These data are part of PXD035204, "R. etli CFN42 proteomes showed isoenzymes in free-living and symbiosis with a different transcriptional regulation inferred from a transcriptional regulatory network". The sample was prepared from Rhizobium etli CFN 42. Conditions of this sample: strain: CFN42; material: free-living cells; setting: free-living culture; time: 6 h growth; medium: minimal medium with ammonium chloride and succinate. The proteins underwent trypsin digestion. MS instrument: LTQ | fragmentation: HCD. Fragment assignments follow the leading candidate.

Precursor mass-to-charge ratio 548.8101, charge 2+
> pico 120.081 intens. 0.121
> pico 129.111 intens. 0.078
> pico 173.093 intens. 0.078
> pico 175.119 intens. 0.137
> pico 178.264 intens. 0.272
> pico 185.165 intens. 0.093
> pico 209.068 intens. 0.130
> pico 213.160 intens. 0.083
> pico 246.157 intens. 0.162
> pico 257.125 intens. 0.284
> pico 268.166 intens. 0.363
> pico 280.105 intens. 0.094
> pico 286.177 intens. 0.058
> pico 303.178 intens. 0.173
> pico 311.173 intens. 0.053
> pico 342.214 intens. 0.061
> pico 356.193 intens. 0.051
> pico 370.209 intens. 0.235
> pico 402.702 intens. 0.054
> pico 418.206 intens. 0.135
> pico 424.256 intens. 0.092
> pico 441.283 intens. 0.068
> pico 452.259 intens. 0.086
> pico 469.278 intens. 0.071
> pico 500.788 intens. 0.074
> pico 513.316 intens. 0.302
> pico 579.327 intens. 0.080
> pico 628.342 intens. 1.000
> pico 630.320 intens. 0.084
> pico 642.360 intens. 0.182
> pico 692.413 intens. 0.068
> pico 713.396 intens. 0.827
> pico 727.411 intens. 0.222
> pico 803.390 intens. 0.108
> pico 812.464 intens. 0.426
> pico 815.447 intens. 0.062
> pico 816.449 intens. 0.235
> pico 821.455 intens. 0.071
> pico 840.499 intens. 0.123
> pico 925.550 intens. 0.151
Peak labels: 175.119 -> y1 | 246.157 -> y2 | 303.178 -> y3 | 418.206 -> y4 | 628.342 -> y6 | 727.411 -> y7 | 840.499 -> y8 | 257.125 -> b3 | 370.209 -> b4 | 469.278 -> b5 | 342.214 -> a4 | 441.283 -> a5
Peptide: AGQLVPIN[+0.9840]GAR
Assignment confidence: near certain
Chemical formula: C47H81N15O15 | Calculated monoisotopic mass: 1095.6037 Da | Matched intensity: 38% | Protein match: Lysophospholipase L2 protein (pldB, Q2K4A8) | Residues: 276-286 | Observed mass: 1095.606 Da